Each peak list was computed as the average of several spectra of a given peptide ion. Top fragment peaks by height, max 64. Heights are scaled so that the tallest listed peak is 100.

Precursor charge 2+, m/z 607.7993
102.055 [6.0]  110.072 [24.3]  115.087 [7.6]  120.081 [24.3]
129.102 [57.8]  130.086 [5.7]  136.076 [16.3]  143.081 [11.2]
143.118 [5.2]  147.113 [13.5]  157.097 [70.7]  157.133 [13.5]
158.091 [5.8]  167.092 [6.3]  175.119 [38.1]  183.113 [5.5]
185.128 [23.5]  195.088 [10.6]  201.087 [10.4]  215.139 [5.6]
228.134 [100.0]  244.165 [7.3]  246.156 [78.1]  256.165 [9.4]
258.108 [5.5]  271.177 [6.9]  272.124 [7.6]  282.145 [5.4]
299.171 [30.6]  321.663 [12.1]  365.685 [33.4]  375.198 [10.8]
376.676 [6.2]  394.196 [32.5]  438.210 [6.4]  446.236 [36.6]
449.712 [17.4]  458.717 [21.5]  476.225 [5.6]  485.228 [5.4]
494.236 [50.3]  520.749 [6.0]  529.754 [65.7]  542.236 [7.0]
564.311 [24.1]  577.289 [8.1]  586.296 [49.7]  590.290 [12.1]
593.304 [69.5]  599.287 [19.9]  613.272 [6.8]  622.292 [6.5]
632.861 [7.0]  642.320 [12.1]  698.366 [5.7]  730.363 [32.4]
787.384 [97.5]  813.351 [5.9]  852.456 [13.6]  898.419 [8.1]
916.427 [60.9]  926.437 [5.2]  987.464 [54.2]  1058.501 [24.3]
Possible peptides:
1) [+43.0058]-LAAEGHFAEAR, confident
Theoretical neutral mass: 1213.5840 Da | Intensity explained: 79% | From protein: 4-hydroxy-tetrahydrodipicolinate synthase (dapA, P0A6L2) | Location: 220-230
Assignments: y1+ 175.119, y2+ 246.156, y3+ 375.198, y4+ 446.236, y5+ 593.304, y6+ 730.363, y6++ 365.685, y7+ 787.384, y7++ 394.196, y8+ 916.427, y8++ 458.717, y9+ 987.464, y9++ 494.236, y10+ 1058.501, y10++ 529.754, b1+ 157.097, b2+ 228.134, b3+ 299.171, b6+ 622.292, b10++ 520.749, y1-NH3+ 158.091, y8-H2O+ 898.419, y8-H2O++ 449.712, a1+ 129.102, a3+ 271.177, precursor-NH3++ 599.287, int. AA-CO 115.087, int. AA 143.081, int. GH-CO 167.092, int. GH 195.088, int. AE 201.087, int. AEG 258.108, int. AAE 272.124, immonium E 102.055, immonium H 110.072, immonium F 120.081

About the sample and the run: The sample was obtained from Escherichia coli. Fragmentation type: HCD.